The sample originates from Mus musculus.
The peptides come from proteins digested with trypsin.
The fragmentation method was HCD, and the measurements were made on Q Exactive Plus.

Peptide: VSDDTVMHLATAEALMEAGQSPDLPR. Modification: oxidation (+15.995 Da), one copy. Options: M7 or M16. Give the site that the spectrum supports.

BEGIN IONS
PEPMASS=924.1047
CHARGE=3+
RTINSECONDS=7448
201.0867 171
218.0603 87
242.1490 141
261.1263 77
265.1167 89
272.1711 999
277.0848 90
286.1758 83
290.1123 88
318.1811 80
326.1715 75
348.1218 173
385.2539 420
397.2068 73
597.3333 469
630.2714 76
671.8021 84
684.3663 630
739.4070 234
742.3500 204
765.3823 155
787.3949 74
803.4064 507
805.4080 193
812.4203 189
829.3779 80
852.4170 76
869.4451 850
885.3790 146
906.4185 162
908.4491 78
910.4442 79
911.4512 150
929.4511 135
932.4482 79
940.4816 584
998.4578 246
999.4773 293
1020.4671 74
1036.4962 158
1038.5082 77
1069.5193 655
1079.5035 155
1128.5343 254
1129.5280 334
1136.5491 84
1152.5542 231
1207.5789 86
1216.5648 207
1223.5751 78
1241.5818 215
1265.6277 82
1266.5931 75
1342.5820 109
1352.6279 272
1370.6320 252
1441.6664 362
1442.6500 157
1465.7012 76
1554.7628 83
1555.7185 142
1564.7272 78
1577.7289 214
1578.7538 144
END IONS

Modification at M16 explains b9 at 998.4578, b13 at 1370.6320 and b14 at 1441.6664; modification at M7 does not. The modification sits at M16, so the peptide is VSDDTVMHLATAEALM[Oxidation]EAGQSPDLPR.

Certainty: firm, 99%
What each peak is: int AE (201.0867), int LM[Oxidation] (261.1263), y2 (272.1711), int M[Oxidation]E (277.0848), int LAT (286.1758), int PDL (326.1715), int M[Oxidation]EA (348.1218), y3 (385.2539), y5 (597.3333), y6 (684.3663), y7 (812.4203), y8-NH3 (852.4170), y8 (869.4451), b8 (885.3790), y9 (940.4816), b9 (998.4578), b11-H2O (1152.5542), y11 (1216.5648), b12-H2O (1223.5751), b12 (1241.5818), b13-H2O (1352.6279), b13 (1370.6320), b14 (1441.6664), b15 (1554.7628)